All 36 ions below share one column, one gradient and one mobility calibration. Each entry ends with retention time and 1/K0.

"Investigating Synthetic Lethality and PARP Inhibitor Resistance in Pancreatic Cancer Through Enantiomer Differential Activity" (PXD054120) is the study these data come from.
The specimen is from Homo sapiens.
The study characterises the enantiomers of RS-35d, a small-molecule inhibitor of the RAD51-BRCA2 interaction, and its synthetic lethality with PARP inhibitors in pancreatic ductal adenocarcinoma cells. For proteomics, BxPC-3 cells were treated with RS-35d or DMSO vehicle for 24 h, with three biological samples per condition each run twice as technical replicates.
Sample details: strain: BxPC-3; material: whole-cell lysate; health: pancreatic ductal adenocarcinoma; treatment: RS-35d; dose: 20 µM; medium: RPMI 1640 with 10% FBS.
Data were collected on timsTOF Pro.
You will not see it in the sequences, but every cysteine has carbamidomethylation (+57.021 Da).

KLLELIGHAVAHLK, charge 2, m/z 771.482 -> 1/K0 1.123, RT 35.4 min
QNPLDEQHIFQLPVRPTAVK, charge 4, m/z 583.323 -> 1/K0 0.936, RT 38.6 min
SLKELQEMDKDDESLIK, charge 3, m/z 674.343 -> 1/K0 0.909, RT 31.7 min
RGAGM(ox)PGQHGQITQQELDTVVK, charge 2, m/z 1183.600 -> 1/K0 1.220, RT 24.9 min
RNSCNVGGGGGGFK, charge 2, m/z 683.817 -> 1/K0 0.963, RT 45.3 min
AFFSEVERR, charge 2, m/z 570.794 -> 1/K0 0.894, RT 23.8 min
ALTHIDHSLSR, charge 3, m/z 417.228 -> 1/K0 0.764, RT 16.2 min
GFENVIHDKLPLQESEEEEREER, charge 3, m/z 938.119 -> 1/K0 1.018, RT 31.5 min
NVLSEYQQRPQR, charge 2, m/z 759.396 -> 1/K0 1.041, RT 19.8 min
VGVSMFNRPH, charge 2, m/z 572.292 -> 1/K0 0.919, RT 23.3 min
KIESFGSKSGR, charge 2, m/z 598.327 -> 1/K0 0.936, RT 15.4 min
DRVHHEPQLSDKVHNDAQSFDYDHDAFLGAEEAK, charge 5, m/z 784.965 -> 1/K0 1.014, RT 28.8 min
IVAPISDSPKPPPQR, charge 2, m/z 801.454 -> 1/K0 1.098, RT 22.8 min
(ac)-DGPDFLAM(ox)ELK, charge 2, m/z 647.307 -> 1/K0 0.960, RT 45.6 min
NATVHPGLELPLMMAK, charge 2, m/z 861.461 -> 1/K0 1.141, RT 40.7 min
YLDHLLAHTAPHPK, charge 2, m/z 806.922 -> 1/K0 1.116, RT 22.4 min
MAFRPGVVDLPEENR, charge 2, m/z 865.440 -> 1/K0 1.109, RT 33.3 min
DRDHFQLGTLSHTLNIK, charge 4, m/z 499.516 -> 1/K0 0.855, RT 33.0 min
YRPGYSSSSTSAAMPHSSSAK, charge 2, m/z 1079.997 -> 1/K0 1.181, RT 16.3 min
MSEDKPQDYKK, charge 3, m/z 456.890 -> 1/K0 0.735, RT 7.6 min
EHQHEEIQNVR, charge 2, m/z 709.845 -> 1/K0 0.987, RT 11.5 min
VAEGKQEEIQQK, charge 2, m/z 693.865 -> 1/K0 0.997, RT 11.4 min
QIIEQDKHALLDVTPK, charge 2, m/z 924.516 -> 1/K0 1.140, RT 28.1 min
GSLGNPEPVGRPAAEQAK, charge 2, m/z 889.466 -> 1/K0 1.092, RT 18.8 min
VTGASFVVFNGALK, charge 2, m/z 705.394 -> 1/K0 1.018, RT 25.8 min
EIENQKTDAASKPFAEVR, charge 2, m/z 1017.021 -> 1/K0 1.163, RT 20.6 min
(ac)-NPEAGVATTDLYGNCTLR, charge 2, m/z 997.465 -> 1/K0 1.156, RT 34.5 min
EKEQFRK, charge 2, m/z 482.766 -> 1/K0 0.802, RT 6.4 min
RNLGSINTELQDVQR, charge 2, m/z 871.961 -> 1/K0 1.082, RT 27.2 min
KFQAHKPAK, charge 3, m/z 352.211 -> 1/K0 0.708, RT 3.9 min
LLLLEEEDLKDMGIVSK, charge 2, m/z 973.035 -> 1/K0 1.241, RT 46.1 min
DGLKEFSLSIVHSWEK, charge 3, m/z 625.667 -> 1/K0 0.940, RT 42.7 min
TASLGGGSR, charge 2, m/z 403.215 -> 1/K0 0.756, RT 9.1 min
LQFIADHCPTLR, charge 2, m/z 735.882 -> 1/K0 1.037, RT 30.1 min
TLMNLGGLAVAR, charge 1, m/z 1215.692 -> 1/K0 1.207, RT 39.7 min
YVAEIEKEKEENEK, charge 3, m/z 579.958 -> 1/K0 0.844, RT 15.3 min